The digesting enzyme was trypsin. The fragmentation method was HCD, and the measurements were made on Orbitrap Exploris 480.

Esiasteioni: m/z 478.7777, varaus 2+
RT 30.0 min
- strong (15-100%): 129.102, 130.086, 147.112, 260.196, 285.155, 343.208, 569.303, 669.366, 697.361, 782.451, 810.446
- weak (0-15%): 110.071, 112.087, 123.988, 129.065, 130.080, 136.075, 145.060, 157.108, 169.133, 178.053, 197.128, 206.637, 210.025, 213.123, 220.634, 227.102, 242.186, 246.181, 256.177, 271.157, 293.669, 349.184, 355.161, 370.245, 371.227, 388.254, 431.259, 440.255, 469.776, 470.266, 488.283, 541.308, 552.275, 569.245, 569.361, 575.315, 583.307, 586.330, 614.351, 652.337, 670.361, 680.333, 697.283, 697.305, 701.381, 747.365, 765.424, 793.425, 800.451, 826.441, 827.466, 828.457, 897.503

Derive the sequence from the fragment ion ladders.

At charge 2+, a precursor m/z of 478.7777 gives a neutral mass of 955.541 Da.

The y series goes from the C-terminus, and its starting value is water plus a proton (19.018):
y1 147.112: +128.094 = K
y2 260.196: +113.084 = L/I
y3 388.254: +128.058 = Q
y5 614.351: +226.097 = possibly E + P (order not shown)
y6 701.381: +87.030 = S
y7 800.451: +99.070 = V
Delta (MH+ - last y): 156.10 = R

b-ion series, N-terminus onward, starting at 1.007 (a proton):
b2 256.177: +255.170 = possibly R + V (order not shown)
b3 343.208: +87.031 = S
b5 569.303: +226.095 = possibly E + P (order not shown)
b6 697.361: +128.058 = Q
b7 810.446: +113.085 = L/I
Remaining mass between the last b ion and MH+ - H2O: 128.09 = K

Together the steps give RVS<226.095>QLK, with each open stretch written as its mass. L = Leu or Ile.

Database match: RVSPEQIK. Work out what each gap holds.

Gap 226.095 -> PE (226.095)
The whole peptide comes to 955.545 Da, against 955.541 measured.

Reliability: 99%
Fragment annotation: 147.11 y1; 260.20 y2; 388.25 y3; 614.35 y5; 701.38 y6; 800.45 y7; 256.18 b2; 343.21 b3; 220.63 b4²⁺; 569.30 b5; 285.16 b5²⁺; 697.36 b6; 349.18 b6²⁺; 810.45 b7; 129.10 y1-H2O; 130.09 y1-NH3; 242.19 y2-H2O; 370.25 y3-H2O; 371.23 y3-NH3; 552.28 b5-NH3; 680.33 b6-NH3; 793.43 b7-NH3; 541.31 a5; 669.37 a6; 782.45 a7; 469.78 prec-H2O²⁺; 470.27 prec-NH3²⁺; 227.10 internal PE; 355.16 internal PEQ; 112.09 immonium R-NH3